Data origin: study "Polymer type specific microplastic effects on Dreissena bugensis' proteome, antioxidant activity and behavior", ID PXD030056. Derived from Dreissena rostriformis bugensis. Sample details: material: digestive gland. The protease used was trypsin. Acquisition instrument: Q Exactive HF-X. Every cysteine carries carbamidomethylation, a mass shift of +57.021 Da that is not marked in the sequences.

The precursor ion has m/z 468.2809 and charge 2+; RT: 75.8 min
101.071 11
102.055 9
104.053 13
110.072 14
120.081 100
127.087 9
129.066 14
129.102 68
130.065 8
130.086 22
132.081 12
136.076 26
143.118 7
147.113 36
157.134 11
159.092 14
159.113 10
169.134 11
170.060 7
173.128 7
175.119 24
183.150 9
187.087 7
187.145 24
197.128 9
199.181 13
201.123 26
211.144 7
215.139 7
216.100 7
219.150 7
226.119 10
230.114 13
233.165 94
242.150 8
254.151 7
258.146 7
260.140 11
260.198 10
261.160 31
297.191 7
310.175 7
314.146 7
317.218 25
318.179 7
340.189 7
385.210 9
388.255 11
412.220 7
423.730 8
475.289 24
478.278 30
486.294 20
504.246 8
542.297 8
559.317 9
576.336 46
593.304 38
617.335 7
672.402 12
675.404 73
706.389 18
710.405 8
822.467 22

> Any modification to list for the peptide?
Nope.

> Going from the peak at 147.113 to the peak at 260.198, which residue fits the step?
The separation is 113.085, consistent with leucine or isoleucine (L/I) at residue mass 113.084.

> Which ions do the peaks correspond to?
[(147.113, "y(1) +K"), (260.198, "y(2) +L"), (317.218, "y(3) +G"), (388.255, "y(4) +A"), (475.289, "y(5) +S"), (576.336, "y(6) +T"), (675.404, "y(7) +V"), (822.467, "y(8) +F"), (261.160, "b(2) +LF"), (129.102, "y(1)-H2O"), (130.086, "y(1)-NH3"), (233.165, "a(2)"), (101.071, "int AG-CO"), (129.066, "int AG"), (173.128, "int VT-CO"), (201.123, "int VT"), (216.100, "int SAG"), (242.150, "int AGL"), (120.081, "F immonium")]

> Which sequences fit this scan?
LFVTSAGLK
Match probability: 99%